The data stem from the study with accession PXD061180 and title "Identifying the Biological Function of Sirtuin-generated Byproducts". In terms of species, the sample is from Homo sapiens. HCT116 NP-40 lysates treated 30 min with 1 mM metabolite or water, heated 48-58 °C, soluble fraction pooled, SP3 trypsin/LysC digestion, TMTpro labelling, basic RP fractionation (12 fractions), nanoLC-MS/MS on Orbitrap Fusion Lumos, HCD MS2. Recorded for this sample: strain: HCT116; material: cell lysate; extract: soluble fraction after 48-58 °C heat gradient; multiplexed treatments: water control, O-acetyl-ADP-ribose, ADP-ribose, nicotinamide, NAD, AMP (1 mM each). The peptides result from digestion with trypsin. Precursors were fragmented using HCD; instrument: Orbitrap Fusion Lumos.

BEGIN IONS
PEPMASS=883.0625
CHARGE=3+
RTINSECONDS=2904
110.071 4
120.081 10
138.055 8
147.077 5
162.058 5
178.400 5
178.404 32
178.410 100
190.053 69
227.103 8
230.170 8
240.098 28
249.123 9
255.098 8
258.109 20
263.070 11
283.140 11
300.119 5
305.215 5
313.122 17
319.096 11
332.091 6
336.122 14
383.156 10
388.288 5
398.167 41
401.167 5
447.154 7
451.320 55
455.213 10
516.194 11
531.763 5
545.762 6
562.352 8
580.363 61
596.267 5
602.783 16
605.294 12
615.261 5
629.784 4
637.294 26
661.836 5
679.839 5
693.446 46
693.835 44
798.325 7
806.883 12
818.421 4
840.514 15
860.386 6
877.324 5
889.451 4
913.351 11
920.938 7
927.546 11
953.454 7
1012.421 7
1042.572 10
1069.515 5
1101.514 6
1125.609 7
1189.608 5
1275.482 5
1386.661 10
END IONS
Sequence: [+42.0106]-M[+15.9949]EQPGQDPTSDDVM[+15.9949]DSFLEK[+304.2071]
Assignment confidence: 99%
Modified residues: acetylation on the N-terminus, oxidation on M1, oxidation on M14 and a TMTpro tag on K20 | Chemical formula: C104[13C]7H172N24[15N]2O44S2 | Calculated monoisotopic mass: 2646.1638 Da | Bonds covered: 10 of 19 | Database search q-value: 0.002 | Protein: Tetratricopeptide repeat protein 4 (TTC4, O95801) | Position in protein: 1-20 | Protein's organism: Homo sapiens | Observed mass: 2646.166 Da | Residues the ladder does not order: P4-V13
Assignments:
120.081: imm F
162.058: a1+
190.053: b1+
255.098: b2-CH4SO+
283.140: int. QPG
305.215: intact tag
319.096: b2+
383.156: b3-CH4SO+
398.167: int. PGQD
401.167: int. DPTS
447.154: b3+
451.320: y1+
516.194: int. PTSDD
562.352: y2-H2O+
580.363: y2+
596.267: int. PGQDPT
615.261: int. PTSDDV
693.446: y3+
840.514: y4+
927.546: y5+
1042.572: y6+
1125.609: y7-CH4SO+
1189.608: y7+